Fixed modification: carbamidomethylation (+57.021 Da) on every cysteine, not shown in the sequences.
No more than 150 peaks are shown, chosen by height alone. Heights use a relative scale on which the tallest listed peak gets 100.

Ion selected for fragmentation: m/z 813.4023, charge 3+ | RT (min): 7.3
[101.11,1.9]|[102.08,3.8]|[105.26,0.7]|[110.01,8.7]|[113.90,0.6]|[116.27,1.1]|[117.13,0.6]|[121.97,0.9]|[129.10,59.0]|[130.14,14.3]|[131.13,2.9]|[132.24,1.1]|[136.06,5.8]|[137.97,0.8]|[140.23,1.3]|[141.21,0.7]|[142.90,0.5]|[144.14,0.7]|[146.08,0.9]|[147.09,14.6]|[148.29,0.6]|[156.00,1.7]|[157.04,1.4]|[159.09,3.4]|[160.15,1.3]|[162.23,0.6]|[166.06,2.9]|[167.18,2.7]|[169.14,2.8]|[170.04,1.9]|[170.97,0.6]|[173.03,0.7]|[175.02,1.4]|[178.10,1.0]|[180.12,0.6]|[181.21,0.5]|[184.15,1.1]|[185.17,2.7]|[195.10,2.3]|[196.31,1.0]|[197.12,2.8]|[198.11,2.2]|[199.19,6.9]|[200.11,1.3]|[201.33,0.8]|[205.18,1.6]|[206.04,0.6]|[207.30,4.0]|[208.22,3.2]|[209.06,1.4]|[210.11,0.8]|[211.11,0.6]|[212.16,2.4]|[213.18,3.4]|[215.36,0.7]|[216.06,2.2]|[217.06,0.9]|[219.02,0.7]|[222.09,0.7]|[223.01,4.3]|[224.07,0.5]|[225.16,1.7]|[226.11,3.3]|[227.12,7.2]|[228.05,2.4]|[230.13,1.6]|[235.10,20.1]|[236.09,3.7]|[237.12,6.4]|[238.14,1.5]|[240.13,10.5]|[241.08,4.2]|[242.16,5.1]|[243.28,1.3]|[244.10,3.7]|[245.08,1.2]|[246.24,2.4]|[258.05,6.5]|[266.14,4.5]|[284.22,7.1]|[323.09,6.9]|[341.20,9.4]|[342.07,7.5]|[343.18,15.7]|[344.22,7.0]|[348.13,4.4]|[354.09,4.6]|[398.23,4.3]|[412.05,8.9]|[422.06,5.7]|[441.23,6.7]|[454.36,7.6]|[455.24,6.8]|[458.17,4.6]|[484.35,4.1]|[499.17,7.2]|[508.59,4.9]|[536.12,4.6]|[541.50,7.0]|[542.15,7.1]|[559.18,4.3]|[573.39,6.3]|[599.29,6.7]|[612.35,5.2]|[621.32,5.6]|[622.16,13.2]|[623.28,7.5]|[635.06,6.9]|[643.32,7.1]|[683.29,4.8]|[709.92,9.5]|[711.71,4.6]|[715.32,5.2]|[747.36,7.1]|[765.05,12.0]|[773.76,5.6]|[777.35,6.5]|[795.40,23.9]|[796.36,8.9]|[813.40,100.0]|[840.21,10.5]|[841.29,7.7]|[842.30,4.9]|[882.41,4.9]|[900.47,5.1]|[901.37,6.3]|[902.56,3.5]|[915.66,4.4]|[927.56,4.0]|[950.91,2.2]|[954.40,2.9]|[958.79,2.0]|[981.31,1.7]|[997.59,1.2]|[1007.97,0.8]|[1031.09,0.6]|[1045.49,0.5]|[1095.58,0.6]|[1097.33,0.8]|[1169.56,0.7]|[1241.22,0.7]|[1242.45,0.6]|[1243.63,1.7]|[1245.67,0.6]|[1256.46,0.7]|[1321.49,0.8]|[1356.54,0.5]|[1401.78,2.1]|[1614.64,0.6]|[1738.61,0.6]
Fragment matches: 147.09 y1 +K; 284.22 y2 +H; 398.23 y3 +N; 499.17 y4 +T; 612.35 y5 +L; 683.29 y6 +A; 441.23 y12(3+); 709.92 y13(2+) +P; 773.76 y14(2+) +Q; 915.66 y17(2+) +PSV; 258.05 b2 +EQ; 129.10 y1-H2O; 266.14 y2-H2O; 240.13 b2-H2O; 341.20 b3-H2O; 102.08 a1; 230.13 a2; 110.01 H immonium; 136.06 Y immonium
Peptide matches:
1. EQTYSPSVQPHSTAELALTNHK 0.99
Modifications: none
Mass error: -0.9 ppm
Explained intensity: 24%
Backbone bonds with an ion: 11 of 21
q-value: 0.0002
Residues the ladder does not order: E1-Q2, T3-S5, P6-V8, H11-L16

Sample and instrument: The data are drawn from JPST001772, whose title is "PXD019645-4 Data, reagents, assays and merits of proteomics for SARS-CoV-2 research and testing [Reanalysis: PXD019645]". Spectral libraries for DIA and PRM assays of viral proteins were also generated. Digested with trypsin. Acquired on Orbitrap Fusion Lumos. The fragment scans are low resolution (about ±0.5 m/z).